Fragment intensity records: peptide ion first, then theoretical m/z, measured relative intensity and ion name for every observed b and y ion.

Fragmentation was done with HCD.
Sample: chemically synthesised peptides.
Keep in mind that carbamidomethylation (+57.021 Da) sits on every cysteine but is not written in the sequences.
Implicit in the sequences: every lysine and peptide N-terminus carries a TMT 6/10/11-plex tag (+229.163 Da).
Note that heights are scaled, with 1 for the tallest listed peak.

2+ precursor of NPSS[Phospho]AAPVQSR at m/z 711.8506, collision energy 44
175.119   0.490 (y1) / 262.151   0.220 (y2) / 344.213   1.000 (b1) / 390.210   0.080 (y3) / 441.266   0.080 (b2) / 528.298   0.070 (b3) / 586.331   0.320 (y5) / 657.368   0.130 (y6)
728.405   0.140 (y7)

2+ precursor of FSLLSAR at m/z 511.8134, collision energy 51
175.119   0.740 (y1) / 246.156   0.100 (y2) / 333.188   0.090 (y3) / 377.239   0.400 (b1) / 464.271   1.000 (b2) / 559.356   0.110 (y5) / 577.355   0.380 (b3) / 646.388   0.060 (y6)
690.439   0.080 (b4) / 777.471   0.020 (b5)

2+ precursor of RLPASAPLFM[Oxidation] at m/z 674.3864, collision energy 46
166.053   1.000 (y1) / 313.122   0.240 (y2) / 377.742   0.300 (b5^2) / 386.271   0.570 (b1) / 413.261   0.270 (b6^2) / 461.787   0.310 (b7^2) / 499.355   0.130 (b2) / 518.329   0.050 (b8^2)
667.445   0.130 (b4) / 754.477   0.370 (b5) / 825.514   0.360 (b6) / 922.567   0.060 (b7) / 1035.651   0.040 (b8)

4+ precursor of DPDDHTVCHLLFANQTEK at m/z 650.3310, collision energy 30
253.163   0.010 (y2^2) / 303.687   0.040 (y3^2) / 345.197   0.340 (b1) / 367.716   0.020 (y4^2) / 376.276   0.720 (y1) / 405.185   0.140 (b5^2) / 424.737   0.020 (y5^2) / 436.194   0.310 (b9^3)
455.709   0.140 (b6^2) / 473.889   0.540 (b10^3) / 505.243   0.060 (b7^2) / 505.318   0.940 (y2) / 511.584   0.440 (b11^3) / 557.277   0.260 (b3) / 560.607   0.250 (b12^3) / 584.286   0.150 (b13^3)
585.258   0.190 (b8^2) / 606.366   0.980 (y3) / 622.300   0.260 (b14^3) / 646.874   0.040 (y9^2) / 653.788   1.000 (b9^2) / 664.986   0.110 (b15^3) / 672.304   0.260 (b4) / 698.669   0.040 (b16^3)
710.330   0.630 (b10^2) / 734.425   0.150 (y4) / 766.872   0.490 (b11^2) / 809.363   0.040 (b5) / 840.406   0.170 (b12^2) / 848.468   0.110 (y5) / 875.925   0.130 (b13^2) / 919.505   0.050 (y6)
932.946   0.150 (b14^2) / 1009.479   0.040 (b7) / 1066.573   0.030 (y7) / 1169.509   0.030 (b8)

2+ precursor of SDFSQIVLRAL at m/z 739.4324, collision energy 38
132.102   0.040 (y1) / 203.139   0.090 (y2) / 317.202   0.210 (b1) / 359.240   0.160 (y3) / 432.229   1.000 (b2) / 472.324   0.120 (y4) / 571.393   0.130 (y5) / 579.298   0.220 (b3)
638.367   0.680 (b9^2) / 666.330   0.190 (b4) / 673.885   0.150 (b10^2) / 684.477   0.110 (y6) / 794.388   0.890 (b5) / 812.535   0.080 (y7) / 899.567   0.150 (y8) / 907.472   0.570 (b6)
1006.541   0.290 (b7) / 1046.636   0.510 (y9) / 1119.625   0.090 (b8) / 1161.663   0.130 (y10)

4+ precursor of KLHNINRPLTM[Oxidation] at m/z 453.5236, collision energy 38
166.053   0.310 (y1) / 267.101   0.110 (y2) / 279.862   0.120 (b3^3) / 294.218   0.310 (b1^2) / 317.876   0.330 (b4^3) / 350.760   0.660 (b2^2) / 355.571   0.030 (b5^3) / 393.585   0.020 (b6^3)
419.289   1.000 (b3^2) / 445.619   0.150 (b7^3) / 476.311   0.510 (b4^2) / 477.238   0.020 (y4) / 477.970   0.110 (b8^3) / 515.664   0.130 (b9^3) / 532.853   0.060 (b5^2) / 549.347   0.030 (b10^3)
587.428   0.060 (b1) / 589.874   0.080 (b6^2) / 633.339   0.020 (y5) / 700.512   0.030 (b2) / 747.382   0.110 (y6) / 860.466   0.020 (y7)

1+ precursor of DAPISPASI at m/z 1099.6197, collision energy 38
132.102   0.010 (y1) / 219.134   0.060 (y2) / 290.171   0.020 (y3) / 345.197   1.000 (b1) / 387.224   0.180 (y4) / 416.234   0.960 (b2) / 474.256   0.070 (y5) / 513.287   0.630 (b3)
626.371   0.440 (b4) / 684.393   0.020 (y7) / 713.403   0.310 (b5) / 810.456   0.010 (b6) / 881.493   0.040 (b7) / 968.525   0.020 (b8)

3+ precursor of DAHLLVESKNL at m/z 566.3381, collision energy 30
246.145   0.020 (y2) / 277.150   0.570 (b3^2) / 333.692   1.000 (b4^2) / 345.197   0.040 (b1) / 390.234   0.570 (b5^2) / 416.234   0.070 (b2) / 439.768   0.170 (b6^2) / 459.777   0.010 (y6^2)
504.290   0.110 (b7^2) / 547.806   0.020 (b8^2) / 553.293   0.440 (b3) / 603.403   0.060 (y3) / 666.377   0.110 (b4) / 690.435   0.170 (y4) / 726.435   0.010 (b9^2) / 779.461   0.040 (b5)
819.477   0.220 (y5) / 918.546   0.170 (y6) / 1031.630   0.050 (y7)

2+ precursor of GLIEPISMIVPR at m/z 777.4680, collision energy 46
175.119   0.310 (y1) / 272.172   0.390 (y2) / 287.192   0.550 (b1) / 371.240   0.080 (y3) / 400.276   0.650 (b2) / 484.324   0.040 (y4) / 513.360   0.410 (b3) / 615.365   0.050 (y5)
642.402   1.000 (b4) / 702.397   0.050 (y6) / 739.455   0.090 (b5) / 815.481   0.020 (y7) / 852.539   0.120 (b6) / 912.534   0.290 (y8) / 939.571   0.200 (b7) / 1041.576   0.040 (y9)
1070.612   0.040 (b8) / 1154.660   0.040 (y10) / 1267.744   0.010 (y11)

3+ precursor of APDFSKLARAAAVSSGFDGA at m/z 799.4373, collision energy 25
147.076   0.111 (y2) / 262.103   0.333 (y3) / 301.207   0.444 (b1) / 409.172   0.111 (y4) / 513.287   0.889 (b3) / 553.225   0.111 (y6) / 640.257   0.333 (y7) / 758.456   0.111 (b10^2)
793.975   0.111 (b11^2) / 829.493   0.333 (b12^2) / 879.027   1.000 (b13^2) / 922.543   0.333 (b14^2) / 942.512   0.778 (y17^2) / 966.059   0.222 (b15^2) / 994.570   0.444 (b16^2) / 1048.552   0.555 (y19^2)
1068.104   0.555 (b17^2) / 1125.618   0.222 (b18^2)

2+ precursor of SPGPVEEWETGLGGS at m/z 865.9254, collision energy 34
106.050   0.020 (y1) / 163.071   0.030 (y2) / 220.093   0.030 (y3) / 317.202   0.280 (b1) / 333.177   0.040 (y4) / 390.198   0.030 (y5) / 471.276   0.090 (b3) / 491.246   0.070 (y6)
667.398   0.390 (b5) / 796.440   0.330 (b6) / 925.483   1.000 (b7) / 1111.562   0.220 (b8) / 1240.605   0.170 (b9) / 1341.652   0.060 (b10) / 1398.674   0.090 (b11)

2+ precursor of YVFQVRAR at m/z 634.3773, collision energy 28
175.119   1.000 (y1) / 246.156   0.340 (y2) / 393.234   0.950 (b1) / 492.302   0.600 (b2) / 501.326   0.110 (y4) / 511.803   0.370 (b6^2) / 547.321   0.170 (b7^2) / 629.384   0.120 (y5)
639.370   0.290 (b3) / 767.429   0.590 (b4) / 776.453   0.300 (y6) / 866.497   0.310 (b5) / 875.521   0.300 (y7) / 1022.598   0.260 (b6)

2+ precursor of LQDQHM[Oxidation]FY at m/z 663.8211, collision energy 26
329.150   0.030 (y2) / 343.254   0.040 (b1) / 426.232   0.670 (b5^2) / 471.313   0.020 (b2) / 476.185   0.110 (y3) / 499.750   1.000 (b6^2) / 573.284   0.350 (b7^2) / 586.340   0.510 (b3)
613.244   0.070 (y4) / 714.398   0.430 (b4) / 741.302   0.060 (y5) / 851.457   0.370 (b5)